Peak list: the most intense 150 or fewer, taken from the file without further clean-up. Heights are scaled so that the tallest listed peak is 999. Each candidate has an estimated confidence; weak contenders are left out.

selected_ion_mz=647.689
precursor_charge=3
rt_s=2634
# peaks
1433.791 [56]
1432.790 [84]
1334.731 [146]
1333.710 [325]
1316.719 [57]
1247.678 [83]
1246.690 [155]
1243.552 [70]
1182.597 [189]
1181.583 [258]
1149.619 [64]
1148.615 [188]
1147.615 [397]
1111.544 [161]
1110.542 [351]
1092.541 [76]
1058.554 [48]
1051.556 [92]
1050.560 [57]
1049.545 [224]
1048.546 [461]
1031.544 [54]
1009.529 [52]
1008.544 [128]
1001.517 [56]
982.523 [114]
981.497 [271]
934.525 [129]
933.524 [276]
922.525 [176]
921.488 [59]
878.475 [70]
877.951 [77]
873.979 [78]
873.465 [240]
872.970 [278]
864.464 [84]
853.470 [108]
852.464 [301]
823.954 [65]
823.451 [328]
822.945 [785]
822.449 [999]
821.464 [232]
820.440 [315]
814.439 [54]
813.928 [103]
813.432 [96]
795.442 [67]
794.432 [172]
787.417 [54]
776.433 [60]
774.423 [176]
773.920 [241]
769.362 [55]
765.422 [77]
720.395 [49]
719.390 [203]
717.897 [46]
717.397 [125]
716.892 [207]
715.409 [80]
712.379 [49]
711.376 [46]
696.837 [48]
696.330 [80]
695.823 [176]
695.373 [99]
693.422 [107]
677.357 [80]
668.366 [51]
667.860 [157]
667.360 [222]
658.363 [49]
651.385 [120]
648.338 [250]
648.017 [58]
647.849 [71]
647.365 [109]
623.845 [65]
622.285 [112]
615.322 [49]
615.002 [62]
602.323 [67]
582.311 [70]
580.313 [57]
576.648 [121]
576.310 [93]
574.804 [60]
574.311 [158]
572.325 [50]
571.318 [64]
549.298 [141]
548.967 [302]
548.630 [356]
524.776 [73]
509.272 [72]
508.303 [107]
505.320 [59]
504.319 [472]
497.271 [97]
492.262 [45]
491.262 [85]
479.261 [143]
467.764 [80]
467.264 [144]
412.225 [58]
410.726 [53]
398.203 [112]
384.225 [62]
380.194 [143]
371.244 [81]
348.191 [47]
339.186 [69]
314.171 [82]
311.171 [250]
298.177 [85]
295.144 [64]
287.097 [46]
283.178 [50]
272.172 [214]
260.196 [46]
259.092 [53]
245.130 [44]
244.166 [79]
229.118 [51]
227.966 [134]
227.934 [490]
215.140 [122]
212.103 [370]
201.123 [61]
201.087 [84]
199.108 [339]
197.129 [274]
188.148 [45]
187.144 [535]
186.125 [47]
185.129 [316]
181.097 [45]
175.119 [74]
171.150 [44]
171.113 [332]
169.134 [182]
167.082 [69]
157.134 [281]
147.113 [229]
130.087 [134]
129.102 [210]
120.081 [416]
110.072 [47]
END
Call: VPTPNVSVVDLTC[Carbamidomethyl]R[Methyl]LEK (prob. 0.55); or VPTPNVSVVDLTC[Carbamidomethyl]RLE[Methyl]K (prob. 0.30)
Neutral mass: 1940.045 Da
Marked peaks for the first candidate:
- y1-H2O, 129.102
- y1-NH3, 130.087
- y1, 147.113
- a2, 169.134
- b2, 197.129
- b3, 298.177
- internal PNV, 311.171
- internal VVD, 314.171
- internal PNVS, 398.203
- y6++, 410.726
- y7++, 467.264
- y7++ 13C, 467.764
- b5-H2O, 491.262
- b5-H2O 13C, 492.262
- internal PNVSV, 497.271
- b5, 509.272
- y8++, 524.776
- y14+++, 548.630
- y14+++ 13C, 548.967
- y14+++ 13C2, 549.298
- y9++, 574.311
- y15+++, 582.311
- y10-NH3++, 615.322
- y10++, 623.845
- y11-H2O++, 658.363
- y11++, 667.360
- y11++ 13C, 667.860
- y11++ 13C2, 668.366
- b7-H2O, 677.357
- b7, 695.373
- y12++, 716.892
- y12++ 13C, 717.397
- y12++ 13C2, 717.897
- y5, 719.390
- y5 13C, 720.395
- y13++, 773.920
- y13++ 13C, 774.423
- b8-H2O, 776.433
- b8, 794.432
- b8 13C, 795.442
- y14-H2O++, 813.432
- y14-H2O++ 13C, 813.928
- y6, 820.440
- y14++, 822.449
- y14++ 13C, 822.945
- y14++ 13C2, 823.451
- y14++ 13C3, 823.954
- y15-NH3++, 864.464
- y15++, 872.970
- y15++ 13C, 873.465
- y16++, 921.488
- y7, 933.524
- y7 13C, 934.525
- b10, 1008.544
- y8, 1048.546
- y8 13C, 1049.545
- y9, 1147.615
- y9 13C, 1148.615
- y9 13C2, 1149.619
- y10, 1246.690
- y11, 1333.710
- y12, 1432.790
- y12 13C, 1433.791

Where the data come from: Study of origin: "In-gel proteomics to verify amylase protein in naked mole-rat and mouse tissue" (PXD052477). The study covers Mus musculus and Heterocephalus glaber. Experimental condition: extract: in-gel tryptic digest. The sample was digested using trypsin. These are HCD spectra acquired on Orbitrap Exploris 480.